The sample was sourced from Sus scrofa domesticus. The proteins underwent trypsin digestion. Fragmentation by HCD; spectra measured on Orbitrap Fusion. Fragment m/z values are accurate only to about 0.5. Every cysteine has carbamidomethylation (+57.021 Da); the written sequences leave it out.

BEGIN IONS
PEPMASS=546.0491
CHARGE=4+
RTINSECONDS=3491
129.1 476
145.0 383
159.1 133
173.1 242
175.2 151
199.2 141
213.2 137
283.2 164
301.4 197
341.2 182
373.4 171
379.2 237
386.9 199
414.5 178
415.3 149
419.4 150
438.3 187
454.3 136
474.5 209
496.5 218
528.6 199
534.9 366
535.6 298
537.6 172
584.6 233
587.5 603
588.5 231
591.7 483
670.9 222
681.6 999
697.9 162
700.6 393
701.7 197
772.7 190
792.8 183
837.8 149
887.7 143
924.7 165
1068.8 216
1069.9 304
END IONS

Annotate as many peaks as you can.
- y1 +R, 175.2
- y3 +PT, 373.4
- y4 +T, 474.5
- y5 +L, 587.5
- y6 +I, 700.6
- y7 +H, 837.8
- y7++, 419.4
- y8 +S, 924.7
- y10 +GS, 1068.8
- y10++, 534.9
- y11++ +I, 591.7
- y13++ +VL, 697.9
- b8, 887.7
- y5 13C, 588.5
- y6 13C, 701.7

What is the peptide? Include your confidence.
ATDGKWEVLIGSSHILTPTR [99%]